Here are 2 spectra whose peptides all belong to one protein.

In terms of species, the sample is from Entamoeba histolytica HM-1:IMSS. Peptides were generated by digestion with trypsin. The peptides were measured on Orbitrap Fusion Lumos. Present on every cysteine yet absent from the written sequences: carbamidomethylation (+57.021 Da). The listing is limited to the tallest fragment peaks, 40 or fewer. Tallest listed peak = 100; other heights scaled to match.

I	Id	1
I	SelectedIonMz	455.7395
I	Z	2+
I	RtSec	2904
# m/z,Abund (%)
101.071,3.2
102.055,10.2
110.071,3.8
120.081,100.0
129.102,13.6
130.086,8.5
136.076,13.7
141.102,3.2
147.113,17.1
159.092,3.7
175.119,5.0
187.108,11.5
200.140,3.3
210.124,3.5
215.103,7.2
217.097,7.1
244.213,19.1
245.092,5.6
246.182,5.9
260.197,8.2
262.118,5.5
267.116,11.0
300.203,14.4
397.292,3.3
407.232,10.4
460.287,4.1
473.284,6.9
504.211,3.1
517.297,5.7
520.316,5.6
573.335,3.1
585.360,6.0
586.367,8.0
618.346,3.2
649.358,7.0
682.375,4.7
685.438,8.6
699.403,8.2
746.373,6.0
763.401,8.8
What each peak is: {"y1 +K": 147.113, "y2 +L": 260.197, "y3 +M(ox)": 407.232, "y4 +I": 520.316, "y5 +E": 649.358, "y6 +N": 763.401, "b2 +FN": 262.118, "y1-H2O": 129.102, "y1-NH3": 130.086, "y5-CH4SO": 585.360, "y6-CH4SO": 699.403, "y6-NH3": 746.373, "b2-NH3": 245.092, "internal NEIM(ox)": 504.211, "imm. E": 102.055, "imm. F": 120.081}
Suggested sequence: FNEIM(ox)LK - almost certain, 99%

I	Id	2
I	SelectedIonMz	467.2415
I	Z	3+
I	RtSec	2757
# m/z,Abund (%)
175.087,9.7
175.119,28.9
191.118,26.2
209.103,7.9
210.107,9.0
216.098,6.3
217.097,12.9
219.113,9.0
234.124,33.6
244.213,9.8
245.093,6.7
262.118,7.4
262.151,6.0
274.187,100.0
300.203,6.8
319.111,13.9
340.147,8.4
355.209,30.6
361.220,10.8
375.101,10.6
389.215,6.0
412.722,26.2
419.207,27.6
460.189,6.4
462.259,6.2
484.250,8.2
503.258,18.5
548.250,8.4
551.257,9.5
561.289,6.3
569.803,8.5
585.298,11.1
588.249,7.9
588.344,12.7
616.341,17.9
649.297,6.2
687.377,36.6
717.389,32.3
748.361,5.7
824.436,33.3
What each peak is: {"y1 +R": 175.119, "y2 +V": 274.187, "y3 +D": 389.215, "y4 +N": 503.258, "y5 +L": 616.341, "y6 +A": 687.377, "y7 +H": 824.436, "y7^2": 412.722, "y8^2 +V": 462.259, "y10^2 +NT": 569.803, "b2 +NF": 262.118, "y10-NH3^2": 561.289, "b2-NH3": 245.093, "a2": 234.124, "internal HA": 209.103, "internal NT": 216.098}
Suggested sequence: NFNTVHALNDVR - almost certain, 99%

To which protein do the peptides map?
Sulfotransferase (EHI_092490, C4LV11).

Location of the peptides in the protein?
NFNTVHALNDVR (187-198), FNEIMLK (333-339).

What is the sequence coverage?
Residue count: 19 covered of 449 total (4%).